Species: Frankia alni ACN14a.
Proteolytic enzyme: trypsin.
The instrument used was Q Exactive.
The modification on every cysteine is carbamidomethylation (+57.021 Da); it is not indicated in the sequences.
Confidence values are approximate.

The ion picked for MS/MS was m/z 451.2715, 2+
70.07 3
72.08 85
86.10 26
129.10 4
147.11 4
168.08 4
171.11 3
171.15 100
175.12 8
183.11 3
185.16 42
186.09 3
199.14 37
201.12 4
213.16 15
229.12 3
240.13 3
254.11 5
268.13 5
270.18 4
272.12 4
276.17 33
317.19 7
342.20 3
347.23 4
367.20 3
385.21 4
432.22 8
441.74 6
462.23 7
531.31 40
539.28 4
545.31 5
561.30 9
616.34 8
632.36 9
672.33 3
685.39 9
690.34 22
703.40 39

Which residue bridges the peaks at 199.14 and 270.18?
The gap amounts to 71.04; the matching residue is alanine (A) at residue mass 71.04.

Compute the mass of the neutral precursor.
Take the m/z, subtract 1.00728, multiply what remains by 2, and you get 900.528 Da.

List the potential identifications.
  VVATPSSLK 0.99

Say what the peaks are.
147.11 (y1), 347.23 (y3), 531.31 (y5), 632.36 (y6), 703.40 (y7), 199.14 (b2), 270.18 (b3), 129.10 (y1-H2O), 685.39 (y7-H2O), 171.15 (a2), 171.11 (internal VA), 183.11 (internal SL-H2O), 201.12 (internal SL), 254.11 (internal PSS-H2O), 272.12 (internal PSS), 385.21 (internal PSSL), 70.07 (immonium P), 72.08 (immonium V), 86.10 (immonium L/I)
Looks chimeric with: LVEVADTR (2+), giving 175.12 (y1), 213.16 (b2), 276.17 (y2), 342.20 (b3), 462.23 (y4), 561.30 (y5), 690.34 (y6)